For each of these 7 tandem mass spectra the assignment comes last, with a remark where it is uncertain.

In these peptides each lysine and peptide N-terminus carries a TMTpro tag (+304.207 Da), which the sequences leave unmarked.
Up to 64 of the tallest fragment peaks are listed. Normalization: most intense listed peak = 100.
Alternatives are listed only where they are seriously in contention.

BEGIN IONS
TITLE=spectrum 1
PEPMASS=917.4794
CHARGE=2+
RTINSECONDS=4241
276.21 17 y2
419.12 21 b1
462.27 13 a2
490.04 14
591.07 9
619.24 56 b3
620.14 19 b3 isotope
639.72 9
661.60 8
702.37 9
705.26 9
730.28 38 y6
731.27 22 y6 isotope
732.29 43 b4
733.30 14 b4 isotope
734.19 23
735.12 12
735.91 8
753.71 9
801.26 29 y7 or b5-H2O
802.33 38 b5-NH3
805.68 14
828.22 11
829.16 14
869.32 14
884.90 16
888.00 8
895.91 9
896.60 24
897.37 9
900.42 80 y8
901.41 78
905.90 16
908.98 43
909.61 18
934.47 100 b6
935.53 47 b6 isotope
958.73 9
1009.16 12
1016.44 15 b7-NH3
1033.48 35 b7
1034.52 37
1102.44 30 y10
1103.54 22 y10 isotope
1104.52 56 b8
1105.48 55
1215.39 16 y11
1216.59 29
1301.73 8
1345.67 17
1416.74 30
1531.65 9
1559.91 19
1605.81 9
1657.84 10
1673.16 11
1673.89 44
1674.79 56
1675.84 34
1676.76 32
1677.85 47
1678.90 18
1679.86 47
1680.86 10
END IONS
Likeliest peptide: NAEISDVAPVEETR
Confidence in the match: 99%
Other candidates: nothing close
Protein's organism: Mus musculus | Order not fixed by the main ion series: A2-E3, S5-D6, P9-E12, T13-R14

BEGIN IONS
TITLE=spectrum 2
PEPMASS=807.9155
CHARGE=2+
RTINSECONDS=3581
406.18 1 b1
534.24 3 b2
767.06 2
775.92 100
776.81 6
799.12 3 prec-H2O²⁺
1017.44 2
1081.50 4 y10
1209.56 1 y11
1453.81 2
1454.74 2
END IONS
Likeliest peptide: TQPM[+15.9949]AAQAASYR
Confidence in the match: 60%
Other candidates: something unlisted (confidence 40%)

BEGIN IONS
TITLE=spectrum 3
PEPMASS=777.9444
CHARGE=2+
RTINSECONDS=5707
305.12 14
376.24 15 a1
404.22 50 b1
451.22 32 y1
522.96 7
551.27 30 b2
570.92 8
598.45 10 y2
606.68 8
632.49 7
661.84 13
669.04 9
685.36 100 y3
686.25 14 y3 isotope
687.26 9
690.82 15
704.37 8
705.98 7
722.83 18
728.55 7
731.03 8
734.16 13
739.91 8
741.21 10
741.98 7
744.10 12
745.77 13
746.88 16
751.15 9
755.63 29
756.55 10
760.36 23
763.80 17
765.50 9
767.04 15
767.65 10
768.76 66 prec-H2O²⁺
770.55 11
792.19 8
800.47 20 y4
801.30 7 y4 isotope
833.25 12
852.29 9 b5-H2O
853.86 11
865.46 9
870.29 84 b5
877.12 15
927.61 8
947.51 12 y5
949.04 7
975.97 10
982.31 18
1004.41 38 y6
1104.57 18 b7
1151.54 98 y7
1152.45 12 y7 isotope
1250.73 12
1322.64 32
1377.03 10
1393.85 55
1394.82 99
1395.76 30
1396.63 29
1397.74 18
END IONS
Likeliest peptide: VFGFDSFK
Confidence in the match: 99%
Other candidates: nothing close
Protein's organism: Mus musculus | Order not fixed by the main ion series: none

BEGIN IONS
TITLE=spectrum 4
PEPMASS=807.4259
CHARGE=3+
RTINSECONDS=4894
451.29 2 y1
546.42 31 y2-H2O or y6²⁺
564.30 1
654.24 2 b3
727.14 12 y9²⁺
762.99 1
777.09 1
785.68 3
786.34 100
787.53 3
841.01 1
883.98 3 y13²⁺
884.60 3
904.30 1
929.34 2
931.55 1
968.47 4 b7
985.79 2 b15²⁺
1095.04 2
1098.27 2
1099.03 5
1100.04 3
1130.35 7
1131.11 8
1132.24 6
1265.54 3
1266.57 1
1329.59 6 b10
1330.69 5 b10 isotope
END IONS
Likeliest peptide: M[+15.9949]SDAAGDFVDIREEIK
Confidence in the match: 90%
Other candidates: nothing close
Protein's organism: Mus musculus | Order not fixed by the main ion series: M1-D3, A4-D7, F8-D10, I11-I15

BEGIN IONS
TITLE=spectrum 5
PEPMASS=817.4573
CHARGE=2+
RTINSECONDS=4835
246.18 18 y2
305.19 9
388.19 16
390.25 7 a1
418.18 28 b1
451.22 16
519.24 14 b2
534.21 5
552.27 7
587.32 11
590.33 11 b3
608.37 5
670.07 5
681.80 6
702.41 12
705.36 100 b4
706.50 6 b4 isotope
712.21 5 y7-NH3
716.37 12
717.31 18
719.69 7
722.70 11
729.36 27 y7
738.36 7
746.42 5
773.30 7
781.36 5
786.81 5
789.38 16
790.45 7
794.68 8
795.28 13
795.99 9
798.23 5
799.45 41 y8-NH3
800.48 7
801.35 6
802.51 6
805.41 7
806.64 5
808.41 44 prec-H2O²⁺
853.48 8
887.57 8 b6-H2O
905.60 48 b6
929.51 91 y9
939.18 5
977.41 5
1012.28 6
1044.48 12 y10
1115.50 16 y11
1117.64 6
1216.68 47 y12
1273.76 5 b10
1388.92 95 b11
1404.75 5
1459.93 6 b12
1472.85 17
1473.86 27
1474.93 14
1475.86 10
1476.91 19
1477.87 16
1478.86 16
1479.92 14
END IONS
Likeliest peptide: LTADLSPGTIDAR
Confidence in the match: 99%
Other candidates: nothing close
Protein's organism: Mus musculus | Order not fixed by the main ion series: L5-S6, P7-I10

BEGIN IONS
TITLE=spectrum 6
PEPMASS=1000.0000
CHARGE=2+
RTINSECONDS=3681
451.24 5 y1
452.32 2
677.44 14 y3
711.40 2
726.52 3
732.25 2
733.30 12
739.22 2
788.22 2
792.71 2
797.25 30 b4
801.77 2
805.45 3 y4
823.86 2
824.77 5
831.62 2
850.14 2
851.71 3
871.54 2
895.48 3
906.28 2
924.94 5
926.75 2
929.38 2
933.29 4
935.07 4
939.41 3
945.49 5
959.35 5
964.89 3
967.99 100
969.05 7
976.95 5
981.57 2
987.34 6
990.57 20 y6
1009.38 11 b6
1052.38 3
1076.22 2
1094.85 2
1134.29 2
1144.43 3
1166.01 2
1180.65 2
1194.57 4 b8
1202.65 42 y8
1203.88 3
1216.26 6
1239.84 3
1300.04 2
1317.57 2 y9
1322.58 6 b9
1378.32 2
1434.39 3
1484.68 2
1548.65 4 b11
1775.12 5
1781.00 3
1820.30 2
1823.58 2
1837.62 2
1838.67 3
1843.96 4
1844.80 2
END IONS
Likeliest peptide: M[+15.9949]ETDPDGQQPEK
Confidence in the match: 99%
Other candidates: nothing close
Protein's organism: Mus musculus | Order not fixed by the main ion series: M1-T3, P5-D6, G7-Q8, P10-E11

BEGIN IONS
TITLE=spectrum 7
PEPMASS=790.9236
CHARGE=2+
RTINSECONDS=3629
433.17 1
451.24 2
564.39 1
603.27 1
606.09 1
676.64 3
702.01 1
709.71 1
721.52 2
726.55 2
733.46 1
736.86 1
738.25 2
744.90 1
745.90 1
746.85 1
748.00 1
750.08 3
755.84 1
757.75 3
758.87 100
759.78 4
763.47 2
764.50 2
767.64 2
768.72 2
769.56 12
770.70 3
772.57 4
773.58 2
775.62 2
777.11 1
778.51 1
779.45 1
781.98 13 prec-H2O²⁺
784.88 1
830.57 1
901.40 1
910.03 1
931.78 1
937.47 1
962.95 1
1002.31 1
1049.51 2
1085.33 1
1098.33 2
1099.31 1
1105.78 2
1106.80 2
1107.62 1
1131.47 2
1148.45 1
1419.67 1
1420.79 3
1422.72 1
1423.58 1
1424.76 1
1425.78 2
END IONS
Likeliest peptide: QVVQATAEQM[+15.9949]R
Confidence in the match: 90%
Other candidates: nothing close
Protein's organism: Mus musculus | Order not fixed by the main ion series: Q1-R11

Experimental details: The material is from Mus musculus. Experimental condition: strain: E14 embryonic stem cells, DPY30-mAID; material: cells; extract: immunoprecipitate; mixed conditions: vehicle (DMSO) 0 h and auxin 8 h; anti-RNA polymerase II and IgG control pull-downs. Proteins were digested with trypsin. Acquisition: CID on Orbitrap Fusion Lumos. MS2 resolution: low (0.5 m/z tolerance).